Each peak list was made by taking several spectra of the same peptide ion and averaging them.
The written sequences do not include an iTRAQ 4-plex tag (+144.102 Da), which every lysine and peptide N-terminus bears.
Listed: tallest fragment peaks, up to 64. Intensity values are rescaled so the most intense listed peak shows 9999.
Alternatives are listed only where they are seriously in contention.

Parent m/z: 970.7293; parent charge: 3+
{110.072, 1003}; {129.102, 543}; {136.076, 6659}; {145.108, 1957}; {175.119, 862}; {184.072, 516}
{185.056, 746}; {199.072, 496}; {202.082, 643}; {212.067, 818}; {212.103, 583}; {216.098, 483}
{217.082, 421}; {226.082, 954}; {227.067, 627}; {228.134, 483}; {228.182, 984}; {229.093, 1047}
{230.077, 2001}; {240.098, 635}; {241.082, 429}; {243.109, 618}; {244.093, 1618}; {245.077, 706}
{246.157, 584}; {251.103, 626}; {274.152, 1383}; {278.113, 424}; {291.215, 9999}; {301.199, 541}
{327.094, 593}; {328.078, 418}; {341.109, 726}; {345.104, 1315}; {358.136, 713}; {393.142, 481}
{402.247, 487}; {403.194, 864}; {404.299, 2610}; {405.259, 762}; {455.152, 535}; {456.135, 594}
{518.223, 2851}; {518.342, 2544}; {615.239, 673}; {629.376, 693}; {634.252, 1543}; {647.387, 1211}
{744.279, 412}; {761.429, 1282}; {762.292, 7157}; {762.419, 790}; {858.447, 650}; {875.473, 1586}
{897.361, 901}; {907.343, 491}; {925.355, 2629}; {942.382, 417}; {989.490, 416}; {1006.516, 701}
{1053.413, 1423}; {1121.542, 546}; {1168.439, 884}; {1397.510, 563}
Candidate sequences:
#1 EEDDEYQDNDYNDDMNNENIK [99%]
Mods: only the fixed ones; Formula: C112[13C]6H172N30[15N]2O52S
Peak assignments:
{110.072, 1003} (?); {129.102, 543} (?); {136.076, 6659} (imm(Y)); {145.108, 1957} (intact tag); {175.119, 862} (?); {184.072, 516} (?)
{185.056, 746} (?); {199.072, 496} (?); {202.082, 643} (internal DN-CO); {212.067, 818} (?); {212.103, 583} (?); {216.098, 483} (internal QD-CO)
{217.082, 421} (internal ED-CO); {226.082, 954} (?); {227.067, 627} (internal ED-H2O); {228.134, 483} (internal NI); {228.182, 984} (?); {229.093, 1047} (internal NN)
{230.077, 2001} (internal DN); {240.098, 635} (?); {241.082, 429} (?); {243.109, 618} (?); {244.093, 1618} (internal QD); {245.077, 706} (internal ED)
{246.157, 584} (a1); {251.103, 626} (?); {274.152, 1383} (b1); {278.113, 424} (internal YN); {291.215, 9999} (y1); {301.199, 541} (?)
{327.094, 593} (?); {328.078, 418} (?); {341.109, 726} (?); {345.104, 1315} (internal DND); {358.136, 713} (internal QDN); {393.142, 481} (internal NDY)
{402.247, 487} (?); {403.194, 864} (b2); {404.299, 2610} (y2); {405.259, 762} (?); {455.152, 535} (?); {456.135, 594} (?)
{518.223, 2851} (b3); {518.342, 2544} (y3); {615.239, 673} (b4-H2O); {629.376, 693} (y4-H2O); {634.252, 1543} (?); {647.387, 1211} (y4)
{744.279, 412} (b5-H2O); {761.429, 1282} (y5); {762.292, 7157} (b5); {762.419, 790} (y5 13C); {858.447, 650} (y6-NH3); {875.473, 1586} (y6)
{897.361, 901} (a6); {907.343, 491} (b6-H2O); {925.355, 2629} (b6); {942.382, 417} (?); {989.490, 416} (y7-NH3); {1006.516, 701} (y7)
{1053.413, 1423} (b7); {1121.542, 546} (y8); {1168.439, 884} (b8); {1397.510, 563} (b10)

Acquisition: The analysed material came from Plasmodium falciparum. Peptides were fragmented with HCD.